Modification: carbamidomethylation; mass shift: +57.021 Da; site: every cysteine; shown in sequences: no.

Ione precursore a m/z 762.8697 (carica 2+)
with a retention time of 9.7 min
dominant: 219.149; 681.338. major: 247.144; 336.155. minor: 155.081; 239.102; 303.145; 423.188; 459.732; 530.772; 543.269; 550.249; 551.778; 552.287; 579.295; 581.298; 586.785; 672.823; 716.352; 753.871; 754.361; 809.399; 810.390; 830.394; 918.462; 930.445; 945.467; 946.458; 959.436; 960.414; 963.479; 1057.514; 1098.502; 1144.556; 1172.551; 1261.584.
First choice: FVYRENHRSPGY
Match confidence: 99%
Modifications: none | Elemental formula: C69H97N21O19 | Calculated monoisotopic mass: 1523.7270 Da | Mass error: -1.4 ppm | Share of listed intensity explained: 64% | Cleavages seen: 8 of 11 | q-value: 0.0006 | Stretches of unproven order: F1-V2, Y3-R4, G11-Y12
Peak labels: {"int. PG": 155.081, "a2": 219.149, "y2": 239.102, "b2": 247.144, "y3": 336.155, "y4": 423.188, "b8-NH3++": 543.269, "b8++": 551.778, "y5": 579.295, "b9-NH3++": 586.785, "y6": 716.352, "parent-H2O++": 753.871, "parent-NH3++": 754.361, "b6": 809.399, "y7": 830.394, "a7": 918.462, "b7": 946.458, "y8": 959.436, "y9-NH3": 1098.502, "b9-NH3": 1172.551, "y10-NH3": 1261.584}

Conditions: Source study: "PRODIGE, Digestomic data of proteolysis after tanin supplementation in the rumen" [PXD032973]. Sample organism: Medicago x varia. Proteolytic digestion was not part of the sample preparation.